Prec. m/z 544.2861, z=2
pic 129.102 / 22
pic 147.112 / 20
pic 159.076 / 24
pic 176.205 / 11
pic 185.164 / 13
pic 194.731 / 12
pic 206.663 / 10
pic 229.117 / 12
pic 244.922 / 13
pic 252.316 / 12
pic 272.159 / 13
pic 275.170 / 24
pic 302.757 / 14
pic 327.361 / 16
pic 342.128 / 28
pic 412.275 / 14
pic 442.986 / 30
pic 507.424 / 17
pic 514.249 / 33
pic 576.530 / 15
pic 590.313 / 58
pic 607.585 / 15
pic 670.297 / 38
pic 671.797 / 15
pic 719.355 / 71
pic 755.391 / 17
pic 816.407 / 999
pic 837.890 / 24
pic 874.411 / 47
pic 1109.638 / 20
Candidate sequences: {"TGLPEDSIQK": "very high, 99%"}
Modified residues: none
Molecular formula: C46H78N12O18
Calculated monoisotopic mass: 1086.5557 Da
Error: +1.8 ppm
Bond coverage: 6 of 9
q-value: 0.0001
Precursor neutral mass: 1086.558 Da
Residues whose order the peaks leave open: T1-G2, D6-I8
Annotation:
129.102,y1-18
147.112,y1
159.076,b2
272.159,b3
275.170,y2
342.128,int. PED
590.313,y5
719.355,y6
816.407,y7

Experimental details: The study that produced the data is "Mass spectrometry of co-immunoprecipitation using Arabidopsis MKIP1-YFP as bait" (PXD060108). organism=Arabidopsis thaliana. Conditions of this sample: strain: Col-0; extract: anti-YFP co-immunoprecipitate. Digestion protease: trypsin. Spectra were acquired on Q Exactive. Fragment peaks have been charge-reduced to 1+ wherever their charge could be determined.